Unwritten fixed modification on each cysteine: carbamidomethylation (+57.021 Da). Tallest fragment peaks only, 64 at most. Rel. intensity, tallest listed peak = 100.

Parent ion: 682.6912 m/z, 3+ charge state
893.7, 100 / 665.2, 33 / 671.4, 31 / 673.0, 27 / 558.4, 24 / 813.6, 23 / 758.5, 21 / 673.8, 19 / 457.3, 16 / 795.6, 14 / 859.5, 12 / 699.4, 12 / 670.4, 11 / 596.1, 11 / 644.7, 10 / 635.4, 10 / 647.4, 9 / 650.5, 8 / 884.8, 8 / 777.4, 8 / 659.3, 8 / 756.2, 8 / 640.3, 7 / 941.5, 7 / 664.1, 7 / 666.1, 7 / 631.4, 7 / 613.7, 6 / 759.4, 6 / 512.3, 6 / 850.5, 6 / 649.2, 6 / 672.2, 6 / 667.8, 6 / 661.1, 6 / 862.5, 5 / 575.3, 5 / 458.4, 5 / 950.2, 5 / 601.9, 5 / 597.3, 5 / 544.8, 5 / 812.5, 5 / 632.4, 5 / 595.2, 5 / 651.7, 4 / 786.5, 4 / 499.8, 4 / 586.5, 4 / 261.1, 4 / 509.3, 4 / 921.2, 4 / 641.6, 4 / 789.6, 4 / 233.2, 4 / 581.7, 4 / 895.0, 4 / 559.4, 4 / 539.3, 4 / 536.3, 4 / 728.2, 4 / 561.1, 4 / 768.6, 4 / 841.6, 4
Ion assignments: {"233.2": "a2", "261.1": "b2", "457.3": "y5", "458.4": "y5 isotope", "536.3": "b4", "558.4": "y6 or y11 2+", "595.2": "b10 2+", "596.1": "y17 3+", "635.4": "y13 2+", "644.7": "b11 2+", "649.2": "b5", "671.4": "y7", "699.4": "y14 2+", "758.5": "y8", "777.4": "b6", "795.6": "b14 2+", "813.6": "y16 2+", "893.7": "y17 2+", "950.2": "y18 2+"}
Matches: {"FLCDLKPGEEVSITGPVGK": "confident"}
Theoretical neutral mass: 2045.0503 Da; Matched intensity: 49%; Backbone bonds with an ion: 10 of 18; From protein: Ferredoxin--NADP reductase, chloroplastic (KP509_32G074200, A0A8T2QW06); Measured neutral mass: 2045.052 Da

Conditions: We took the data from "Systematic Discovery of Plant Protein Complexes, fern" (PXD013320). Organism of origin: Ceratopteris richardii. Sample conditions: run type: fraction series; material: frond extract; extract: native extract, size exclusion chromatography. Digestion: trypsin. Data were collected on Orbitrap Fusion. The fragment scans are low resolution (about ±0.5 m/z).